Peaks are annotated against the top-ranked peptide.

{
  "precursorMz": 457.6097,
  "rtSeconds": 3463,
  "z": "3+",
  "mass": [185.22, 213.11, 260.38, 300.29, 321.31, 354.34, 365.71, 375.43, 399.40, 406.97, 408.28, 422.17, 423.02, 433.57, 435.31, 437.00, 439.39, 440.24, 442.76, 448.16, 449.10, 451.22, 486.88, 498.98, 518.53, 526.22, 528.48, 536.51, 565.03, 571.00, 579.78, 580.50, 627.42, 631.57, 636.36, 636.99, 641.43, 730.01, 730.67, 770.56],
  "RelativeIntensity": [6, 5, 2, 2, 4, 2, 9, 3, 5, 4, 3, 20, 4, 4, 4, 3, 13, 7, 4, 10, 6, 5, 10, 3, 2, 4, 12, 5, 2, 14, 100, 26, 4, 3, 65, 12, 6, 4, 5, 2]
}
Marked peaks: 185.22 a(2), 300.29 y(2), 321.31 y(5)^2+, 365.71 b(6)^2+, 375.43 b(3), 399.40 y(3), 422.17 b(7)^2+, 486.88 b(8)^2+, 498.98 y(8)^2+, 528.48 y(4), 536.51 b(9)^2+, 571.00 y(9)-H2O^2+, 579.78 y(9)^2+, 636.36 y(10)^2+, 641.43 y(5), 730.67 b(6), 770.56 y(6)
What it could be:
- VLR(+6.02)PEELEVFK(+6.02), very strong
Chemical formula: C51[13C]12H103N15O18
Precursor mass error: +4.7 ppm
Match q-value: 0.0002
Organism: Mus musculus
Precursor neutral mass: 1369.807 Da

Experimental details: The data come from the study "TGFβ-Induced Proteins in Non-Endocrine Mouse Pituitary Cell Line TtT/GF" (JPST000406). The sample derives from Mus musculus. The study asks which proteins are induced by TGFβ in the mouse pituitary cell line TtT/GF, which has folliculostellate and pericyte-like properties. SILAC was used: vehicle-treated cells in light medium were mixed with heavy-labelled cells treated with TGFβ or with the TGFβ receptor I inhibitor SB431542, in three experiments, with fractionated samples measured twice. Recorded for this sample: strain: TtT/GF; material: cultured cells; silac mix: vehicle (light) and TGFβ (heavy); fraction: fraction 5. Enzyme used for proteolysis: trypsin. Data acquired on LTQ Orbitrap. Fragment m/z values are accurate only to about 0.5.